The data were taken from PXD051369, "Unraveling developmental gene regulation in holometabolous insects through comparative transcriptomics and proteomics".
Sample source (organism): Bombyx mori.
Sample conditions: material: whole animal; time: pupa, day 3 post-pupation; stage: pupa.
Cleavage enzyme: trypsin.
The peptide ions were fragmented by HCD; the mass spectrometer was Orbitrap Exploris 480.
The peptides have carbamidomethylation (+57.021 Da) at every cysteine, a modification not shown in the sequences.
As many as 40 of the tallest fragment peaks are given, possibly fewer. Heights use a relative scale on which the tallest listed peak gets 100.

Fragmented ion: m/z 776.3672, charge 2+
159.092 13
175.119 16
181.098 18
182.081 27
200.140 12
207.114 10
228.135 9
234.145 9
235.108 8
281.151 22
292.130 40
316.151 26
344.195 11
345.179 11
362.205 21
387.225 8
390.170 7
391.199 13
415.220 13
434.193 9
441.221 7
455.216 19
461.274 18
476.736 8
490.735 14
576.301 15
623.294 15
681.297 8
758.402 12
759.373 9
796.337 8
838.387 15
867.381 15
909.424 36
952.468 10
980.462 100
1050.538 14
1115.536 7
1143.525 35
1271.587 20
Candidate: LWGHESQAAYQVY
Probability correct: 99%
Chemical formula: C72H98N18O21
Monoisotopic mass: 1550.7154 Da
Intensity explained: 62%
Cleavages seen: 7 of 12
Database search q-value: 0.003
Taxon: Bombyx mori
Observed mass: 1550.720 Da
Order taken from the database: L1-E5, S6-Q7
Annotated peaks:
159.092 13 immonium W
175.119 16 none
181.098 18 none
182.081 27 y1
200.140 12 internal QV-CO
207.114 10 internal AY-CO
228.135 9 internal QV
234.145 9 none
235.108 8 internal AY
281.151 22 y2
292.130 40 internal YQ
316.151 26 none
344.195 11 none
345.179 11 none
362.205 21 none
387.225 8 none
390.170 7 none
391.199 13 y3-H2O
415.220 13 none
434.193 9 none
441.221 7 none
455.216 19 b8^2
461.274 18 none
476.736 8 none
490.735 14 b9^2
576.301 15 none
623.294 15 b5
681.297 8 none
758.402 12 none
759.373 9 none
796.337 8 none
838.387 15 b7
867.381 15 none
909.424 36 b8
952.468 10 a9
980.462 100 b9
1050.538 14 none
1115.536 7 a10
1143.525 35 b10
1271.587 20 b11